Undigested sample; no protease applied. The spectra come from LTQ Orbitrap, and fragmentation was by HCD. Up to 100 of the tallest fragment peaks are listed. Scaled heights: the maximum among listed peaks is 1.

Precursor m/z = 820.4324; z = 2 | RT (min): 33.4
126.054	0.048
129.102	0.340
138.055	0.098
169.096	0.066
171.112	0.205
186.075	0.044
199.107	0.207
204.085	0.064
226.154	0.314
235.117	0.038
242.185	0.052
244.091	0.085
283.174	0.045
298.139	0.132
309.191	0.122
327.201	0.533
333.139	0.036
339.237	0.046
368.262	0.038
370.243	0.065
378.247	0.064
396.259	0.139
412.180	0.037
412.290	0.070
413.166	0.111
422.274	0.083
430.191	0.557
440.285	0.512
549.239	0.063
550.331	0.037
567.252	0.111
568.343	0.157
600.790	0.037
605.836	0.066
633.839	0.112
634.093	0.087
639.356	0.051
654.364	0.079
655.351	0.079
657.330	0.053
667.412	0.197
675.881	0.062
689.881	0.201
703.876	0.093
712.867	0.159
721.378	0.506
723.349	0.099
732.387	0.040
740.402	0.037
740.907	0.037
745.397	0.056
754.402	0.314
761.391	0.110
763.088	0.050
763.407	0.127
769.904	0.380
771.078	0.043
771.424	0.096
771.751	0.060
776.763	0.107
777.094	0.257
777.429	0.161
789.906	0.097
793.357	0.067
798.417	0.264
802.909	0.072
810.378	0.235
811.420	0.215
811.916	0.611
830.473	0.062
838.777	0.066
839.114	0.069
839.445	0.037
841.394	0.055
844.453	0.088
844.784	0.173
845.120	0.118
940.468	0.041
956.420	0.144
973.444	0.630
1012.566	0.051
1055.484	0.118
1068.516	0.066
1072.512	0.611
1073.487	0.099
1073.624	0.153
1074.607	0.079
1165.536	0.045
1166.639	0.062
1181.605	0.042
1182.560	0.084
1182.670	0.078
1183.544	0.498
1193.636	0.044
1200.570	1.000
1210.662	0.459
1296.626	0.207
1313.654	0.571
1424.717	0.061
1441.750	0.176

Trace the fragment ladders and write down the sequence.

The 2+ precursor ion, m/z 820.4324, has neutral mass 1638.850 Da.

The y ladder begins at 19.018 (water plus a proton) and is read from the C-terminus:
y ion 333.139: +314.121 = a gap (could be Q + W, in either order)
y ion 430.191: +97.052 = P
y ion 567.252: +137.061 = H
y ion 723.349: +156.097 = R
y ion 810.378: +87.029 = S
y ion 973.444: +163.066 = Y
y ion 1072.512: +99.068 = V
y ion 1200.570: +128.058 = Q
y ion 1313.654: +113.084 = L/I
y ion 1441.750: +128.096 = K
Delta (MH+ - last y): 198.11 = a gap (could be P + T, in either order)

From the N-terminus, the b series, with one proton (1.007) as its origin:
b2 199.107: +198.100 = a gap (could be P + T, in either order)
b3 327.201: +128.094 = K
b4 440.285: +113.084 = L/I
b5 568.343: +128.058 = Q
b6 667.412: +99.069 = V
b7 830.473: +163.061 = Y
b ion 1210.662: +380.189 = a stretch that the mass alone does not identify

Reading, N- to C-terminus: [198.100 Da]KLQVYSRHP[314.121 Da] (unresolved stretches are given as masses). Leu and Ile weigh the same, so both are written L.

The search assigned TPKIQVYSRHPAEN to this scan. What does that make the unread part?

- TP: calculated 198.100, observed 198.100
- AEN: calculated 314.123, observed 314.121
The whole peptide comes to 1638.848 Da, against 1638.850 measured.

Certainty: 0.99
Fragment assignments: 169.096 (PA internal) | 171.112 (a2) | 199.107 (b2) | 226.154 (PK internal) | 235.117 (HP internal) | 242.185 (KI internal) | 244.091 (y2-H2O) | 298.139 (PAE internal) | 309.191 (b3-H2O) | 327.201 (b3) | 333.139 (y3) | 339.237 (PKI internal) | 370.243 (KIQ internal) | 412.180 (y4-H2O) | 412.290 (a4) | 413.166 (y4-NH3) | 422.274 (b4-H2O) | 430.191 (y4) | 440.285 (b4) | 549.239 (y5-H2O) | 550.331 (b5-H2O) | 567.252 (y5) | 568.343 (b5) | 600.790 (y10++) | 605.836 (b10++) | 654.364 (b11++) | 657.330 (y11++) | 667.412 (b6) | 689.881 (b12++) | 712.867 (y12-NH3++) | 721.378 (y12++) | 723.349 (y6) | 745.397 (b13-H2O++) | 754.402 (b13++) | 761.391 (y13-NH3++) | 769.904 (y13++) | 793.357 (y7-NH3) | 810.378 (y7) | 811.420 (precursor-H2O++) | 811.916 (precursor-NH3++) | 830.473 (b7) | 956.420 (y8-NH3) | 973.444 (y8) | 1055.484 (y9-NH3) | 1072.512 (y9) | 1182.560 (y10-H2O) | 1182.670 (a10) | 1183.544 (y10-NH3) | 1193.636 (b10-NH3) | 1200.570 (y10) | 1210.662 (b10) | 1296.626 (y11-NH3) | 1313.654 (y11) | 1424.717 (y12-NH3) | 1441.750 (y12)